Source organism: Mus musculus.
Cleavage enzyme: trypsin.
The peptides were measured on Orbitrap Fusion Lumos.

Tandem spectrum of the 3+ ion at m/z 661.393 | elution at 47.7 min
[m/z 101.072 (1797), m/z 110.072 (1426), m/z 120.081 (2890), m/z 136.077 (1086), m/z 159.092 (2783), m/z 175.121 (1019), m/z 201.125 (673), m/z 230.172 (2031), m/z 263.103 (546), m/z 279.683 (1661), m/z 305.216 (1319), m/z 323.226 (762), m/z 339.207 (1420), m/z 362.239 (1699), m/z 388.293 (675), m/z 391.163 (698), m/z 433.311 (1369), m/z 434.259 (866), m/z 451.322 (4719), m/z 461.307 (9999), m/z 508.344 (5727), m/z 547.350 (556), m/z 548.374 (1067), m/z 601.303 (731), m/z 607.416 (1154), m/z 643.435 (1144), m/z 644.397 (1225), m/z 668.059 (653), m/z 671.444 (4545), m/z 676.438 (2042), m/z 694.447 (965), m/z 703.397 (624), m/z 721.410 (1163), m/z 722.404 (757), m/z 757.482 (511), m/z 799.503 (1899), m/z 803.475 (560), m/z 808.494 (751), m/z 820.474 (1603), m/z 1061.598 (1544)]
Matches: {"[TMTpro]-GVPLQFDINSVGK[TMTpro]": "very strong"}
Modifications: a TMTpro tag on the N-terminus and a TMTpro tag on K13; Monoisotopic mass: 1981.1494 Da; Matched intensity: 67%; Measured neutral mass: 1981.157 Da
Identified fragments:
y1+ 451.322
y2+ 508.344
y3+ 607.416
y4+ 694.447
y5+ 808.494
b1+ 362.239
b2+ 461.307
b4+ 671.444
b5+ 799.503
b7+ 1061.598
y4-H2O+ 676.438
a2+ 433.311
internal FD 263.103
internal PLQ 339.207
internal QFD 391.163
internal PLQFD 601.303
imm Q 101.072
imm F 120.081
cleaved tag 305.216